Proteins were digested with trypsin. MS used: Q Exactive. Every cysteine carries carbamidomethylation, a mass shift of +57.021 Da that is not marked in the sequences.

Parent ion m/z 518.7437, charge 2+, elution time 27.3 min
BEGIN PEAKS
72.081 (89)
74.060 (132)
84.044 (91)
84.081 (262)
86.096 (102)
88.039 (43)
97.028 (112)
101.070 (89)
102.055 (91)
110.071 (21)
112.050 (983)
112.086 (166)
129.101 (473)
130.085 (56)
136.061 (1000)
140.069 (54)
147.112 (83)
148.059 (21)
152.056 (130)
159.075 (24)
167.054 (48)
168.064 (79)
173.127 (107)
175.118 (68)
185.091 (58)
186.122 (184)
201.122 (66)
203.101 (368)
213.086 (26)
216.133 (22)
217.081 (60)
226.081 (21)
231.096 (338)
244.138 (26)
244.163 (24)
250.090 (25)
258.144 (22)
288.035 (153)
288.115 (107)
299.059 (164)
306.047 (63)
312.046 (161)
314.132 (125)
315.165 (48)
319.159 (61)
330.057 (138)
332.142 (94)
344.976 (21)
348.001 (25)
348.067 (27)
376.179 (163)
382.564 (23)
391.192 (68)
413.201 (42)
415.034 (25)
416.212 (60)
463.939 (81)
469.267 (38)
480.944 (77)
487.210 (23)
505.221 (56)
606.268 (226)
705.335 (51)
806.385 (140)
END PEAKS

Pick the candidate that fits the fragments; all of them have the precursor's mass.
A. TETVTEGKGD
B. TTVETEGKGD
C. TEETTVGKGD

Which one? A, TETVTEGKGD. b and y ions with a match: 8 for A, 5 for B and 4 for C.

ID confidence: 0.99
Fragment assignments:
72.081 → Imm-V
74.060 → a1+
84.044 → Imm-E-H2O
84.081 → Imm-K-NH3
88.039 → Imm-D
102.055 → Imm-E
203.101 → a2+
213.086 → b2-H2O+
231.096 → b2+
288.115 → internal TEG
314.132 → b3-H2O+
315.165 → internal EGK
319.159 → y3+
332.142 → b3+
376.179 → y4+
413.201 → b4-H2O+
416.212 → internal TEGK
487.210 → y5-H2O+
505.221 → y5+
606.268 → y6+
705.335 → y7+
806.385 → y8+